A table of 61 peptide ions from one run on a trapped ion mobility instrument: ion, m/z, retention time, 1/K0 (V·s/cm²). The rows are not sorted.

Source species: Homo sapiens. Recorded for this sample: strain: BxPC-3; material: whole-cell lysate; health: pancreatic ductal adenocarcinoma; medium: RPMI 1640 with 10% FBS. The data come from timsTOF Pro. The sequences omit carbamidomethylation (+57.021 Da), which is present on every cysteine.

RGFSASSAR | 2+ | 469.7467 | 7.6 min | 0.816
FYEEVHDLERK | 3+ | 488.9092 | 21.9 min | 0.774
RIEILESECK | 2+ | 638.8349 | 22.8 min | 0.935
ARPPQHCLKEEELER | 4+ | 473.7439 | 14.7 min | 0.814
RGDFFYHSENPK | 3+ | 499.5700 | 18.1 min | 0.822
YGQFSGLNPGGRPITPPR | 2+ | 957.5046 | 30.1 min | 1.205
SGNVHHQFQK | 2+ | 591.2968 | 7.1 min | 0.886
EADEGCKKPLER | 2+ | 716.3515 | 7.6 min | 0.973
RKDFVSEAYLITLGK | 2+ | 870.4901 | 37.8 min | 1.116
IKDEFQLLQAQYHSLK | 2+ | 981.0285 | 34.8 min | 1.256
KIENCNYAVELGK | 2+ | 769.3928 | 24.0 min | 1.052
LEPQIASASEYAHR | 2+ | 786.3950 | 24.8 min | 1.102
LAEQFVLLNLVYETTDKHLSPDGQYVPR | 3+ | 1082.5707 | 53.6 min | 1.161
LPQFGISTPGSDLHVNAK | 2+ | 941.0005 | 35.9 min | 1.141
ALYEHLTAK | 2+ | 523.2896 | 19.7 min | 0.864
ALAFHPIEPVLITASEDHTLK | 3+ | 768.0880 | 41.3 min | 1.069
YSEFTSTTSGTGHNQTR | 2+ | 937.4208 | 15.9 min | 1.137
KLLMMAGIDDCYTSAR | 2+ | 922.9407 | 35.4 min | 1.112
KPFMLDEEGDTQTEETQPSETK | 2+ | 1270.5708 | 27.1 min | 1.243
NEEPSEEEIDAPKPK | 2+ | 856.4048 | 19.9 min | 1.037
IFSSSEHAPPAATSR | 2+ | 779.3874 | 18.1 min | 1.053
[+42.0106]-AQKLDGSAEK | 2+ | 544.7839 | 10.8 min | 0.867
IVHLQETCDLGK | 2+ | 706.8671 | 22.9 min | 1.001
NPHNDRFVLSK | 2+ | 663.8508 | 15.2 min | 0.955
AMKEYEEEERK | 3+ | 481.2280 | 11.5 min | 0.765
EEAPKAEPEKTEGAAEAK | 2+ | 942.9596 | 13.1 min | 1.065
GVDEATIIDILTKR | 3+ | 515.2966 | 47.1 min | 0.836
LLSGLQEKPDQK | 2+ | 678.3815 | 19.9 min | 0.998
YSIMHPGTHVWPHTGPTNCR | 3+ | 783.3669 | 24.3 min | 0.938
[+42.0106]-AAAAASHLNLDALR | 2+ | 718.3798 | 39.8 min | 1.044
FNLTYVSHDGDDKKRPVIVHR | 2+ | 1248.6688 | 22.2 min | 1.327
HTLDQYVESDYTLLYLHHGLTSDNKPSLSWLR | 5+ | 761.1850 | 45.9 min | 1.010
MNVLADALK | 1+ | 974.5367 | 34.6 min | 1.187
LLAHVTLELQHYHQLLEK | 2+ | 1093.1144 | 36.0 min | 1.324
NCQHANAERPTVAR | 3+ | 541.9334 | 7.7 min | 0.822
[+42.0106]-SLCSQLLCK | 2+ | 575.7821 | 27.9 min | 0.894
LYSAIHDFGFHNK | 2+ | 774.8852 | 27.9 min | 1.042
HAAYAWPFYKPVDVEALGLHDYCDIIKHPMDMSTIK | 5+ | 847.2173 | 49.1 min | 1.069
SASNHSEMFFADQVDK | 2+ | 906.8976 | 29.0 min | 1.093
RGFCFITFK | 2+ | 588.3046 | 36.1 min | 0.880
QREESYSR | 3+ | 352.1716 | 9.6 min | 0.712
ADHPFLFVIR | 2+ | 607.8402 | 48.9 min | 0.940
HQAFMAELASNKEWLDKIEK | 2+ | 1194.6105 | 37.9 min | 1.333
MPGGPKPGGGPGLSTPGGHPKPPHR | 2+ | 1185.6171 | 17.3 min | 1.214
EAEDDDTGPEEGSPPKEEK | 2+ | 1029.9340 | 14.9 min | 1.133
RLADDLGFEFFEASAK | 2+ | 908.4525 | 46.4 min | 1.137
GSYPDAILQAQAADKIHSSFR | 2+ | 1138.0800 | 34.4 min | 1.225
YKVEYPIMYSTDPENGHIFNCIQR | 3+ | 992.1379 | 39.2 min | 1.028
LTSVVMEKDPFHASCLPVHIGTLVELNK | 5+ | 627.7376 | 44.4 min | 0.957
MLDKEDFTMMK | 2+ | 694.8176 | 30.6 min | 0.983
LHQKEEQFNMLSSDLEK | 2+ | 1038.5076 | 28.4 min | 1.176
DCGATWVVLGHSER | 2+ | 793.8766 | 31.9 min | 1.109
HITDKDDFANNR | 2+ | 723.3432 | 14.2 min | 0.987
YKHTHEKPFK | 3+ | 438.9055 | 6.6 min | 0.770
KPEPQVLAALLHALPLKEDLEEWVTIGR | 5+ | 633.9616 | 58.8 min | 0.903
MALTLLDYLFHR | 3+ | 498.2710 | 56.8 min | 0.816
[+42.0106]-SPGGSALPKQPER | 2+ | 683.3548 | 16.8 min | 1.005
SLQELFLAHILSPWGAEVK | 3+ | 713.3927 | 57.7 min | 0.909
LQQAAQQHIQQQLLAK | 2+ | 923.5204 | 24.4 min | 1.187
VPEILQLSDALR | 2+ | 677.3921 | 46.4 min | 1.010
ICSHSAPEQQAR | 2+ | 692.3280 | 7.6 min | 0.965